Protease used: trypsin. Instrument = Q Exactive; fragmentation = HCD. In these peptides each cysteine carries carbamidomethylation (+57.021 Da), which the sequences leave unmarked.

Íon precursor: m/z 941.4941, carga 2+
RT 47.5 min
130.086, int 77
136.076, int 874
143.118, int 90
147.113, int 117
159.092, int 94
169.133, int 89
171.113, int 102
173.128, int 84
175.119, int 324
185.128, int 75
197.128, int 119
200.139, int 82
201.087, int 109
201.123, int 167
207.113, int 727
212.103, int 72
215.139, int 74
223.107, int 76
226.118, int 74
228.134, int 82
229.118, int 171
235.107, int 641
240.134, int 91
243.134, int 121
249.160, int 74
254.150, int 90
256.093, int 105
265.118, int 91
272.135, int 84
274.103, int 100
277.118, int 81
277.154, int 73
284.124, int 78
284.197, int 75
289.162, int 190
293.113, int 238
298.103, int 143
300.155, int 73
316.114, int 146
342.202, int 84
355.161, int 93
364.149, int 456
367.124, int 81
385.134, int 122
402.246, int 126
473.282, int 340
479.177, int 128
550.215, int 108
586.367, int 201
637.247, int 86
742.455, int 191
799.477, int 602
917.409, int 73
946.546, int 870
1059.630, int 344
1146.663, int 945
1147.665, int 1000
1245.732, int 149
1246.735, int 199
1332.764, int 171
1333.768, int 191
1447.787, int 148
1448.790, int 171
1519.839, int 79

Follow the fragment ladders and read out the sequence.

The precursor, m/z 941.4941 with charge state 2+, has neutral mass 1880.974 Da.

Start at 19.018 (water plus a proton) and follow the y series from the C-terminus:
y1 175.119: +156.101 = R
y2 289.162: +114.043 = N
y3 402.246: +113.084 = L/I
y4 473.282: +71.036 = A
y5 586.367: +113.085 = L/I
y 742.455: +156.088 = a mass that would fit R, or G + V
y 799.477: +57.022 = G
y 946.546: +147.069 = F
y 1059.630: +113.084 = L/I
y 1146.663: +87.033 = S
y 1245.732: +99.069 = V
y 1332.764: +87.032 = S
y 1447.787: +115.023 = D
What is left from the last y ion to MH+: 434.19 = an open gap

b fragments, read from the N-terminus, starting with one proton (1.007):
b2 235.107: +234.100 = a mass that would fit A + Y, or F + S, or H + P
b3 364.149: +129.042 = E
b 550.215: +186.066 = a mass that would fit W, or A + D, or E + G
b 637.247: +87.032 = S

The complement of y 1447.787 lies 71.05 from b 364.149: A

That gives (234.100 Da)EADSVSLFG(156.088 Da)LALNR; these steps do not settle the rest. L is written for L/I.

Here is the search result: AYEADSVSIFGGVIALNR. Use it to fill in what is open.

- AY: calculated 234.100, observed 234.100
- GV: calculated 156.090, observed 156.088
Total: 1880.963 Da calculated, 1880.974 Da from the precursor.

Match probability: 99%
What each peak is: 175.119 [y1+], 289.162 [y2+], 402.246 [y3+], 473.282 [y4+], 586.367 [y5+], 742.455 [y7+], 799.477 [y8+], 946.546 [y9+], 1059.630 [y10+], 1146.663 [y11+], 1245.732 [y12+], 1332.764 [y13+], 1447.787 [y14+], 235.107 [b2+], 364.149 [b3+], 550.215 [b5+], 637.247 [b6+], 272.135 [y2-NH3+], 207.113 [a2+], 173.128 [SI-CO internal], 185.128 [IA internal], 200.139 [LN-CO internal], 201.087 [EA internal], 201.123 [SI internal], 228.134 [LN internal], 256.093 [ADS-H2O internal], 265.118 [YE-CO internal], 274.103 [ADS internal], 284.197 [VIA internal], 293.113 [YE internal], 298.103 [EAD-H2O internal], 316.114 [EAD internal], 479.177 [YEAD internal], 136.076 [immonium Y], 1147.665 [y11+ isotope], 1246.735 [y12+ isotope], 1333.768 [y13+ isotope], 1448.790 [y14+ isotope]